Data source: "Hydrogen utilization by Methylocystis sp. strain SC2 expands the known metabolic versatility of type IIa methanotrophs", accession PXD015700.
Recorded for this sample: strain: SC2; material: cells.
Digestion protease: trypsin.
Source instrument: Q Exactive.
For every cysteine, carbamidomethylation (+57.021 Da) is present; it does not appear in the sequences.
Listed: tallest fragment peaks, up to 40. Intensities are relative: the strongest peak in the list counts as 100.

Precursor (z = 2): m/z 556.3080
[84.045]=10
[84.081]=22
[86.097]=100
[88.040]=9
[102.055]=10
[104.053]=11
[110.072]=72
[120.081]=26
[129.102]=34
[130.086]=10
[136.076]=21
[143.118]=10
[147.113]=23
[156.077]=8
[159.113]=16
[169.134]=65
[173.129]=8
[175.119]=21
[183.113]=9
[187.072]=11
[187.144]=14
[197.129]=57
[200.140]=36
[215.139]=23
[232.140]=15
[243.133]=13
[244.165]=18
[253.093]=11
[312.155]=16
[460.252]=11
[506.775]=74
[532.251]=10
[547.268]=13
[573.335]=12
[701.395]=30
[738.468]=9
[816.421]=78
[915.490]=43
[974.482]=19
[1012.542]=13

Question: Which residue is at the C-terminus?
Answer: R, arginine.

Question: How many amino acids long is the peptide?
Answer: Residue count: 11.

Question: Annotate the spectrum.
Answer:
imm(E-H2O): 84.045
imm(L/I): 86.097
imm(D): 88.040
imm(E): 102.055
a2: 169.134
y1: 175.119
EG internal: 187.072
b2: 197.129
y2: 232.140
PVD internal: 312.155
y4: 460.252
y10^2: 506.775
y5: 573.335
y7: 701.395
y8: 816.421
y9: 915.490
y10: 1012.542

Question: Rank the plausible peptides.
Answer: VPVDGALVEGR, confident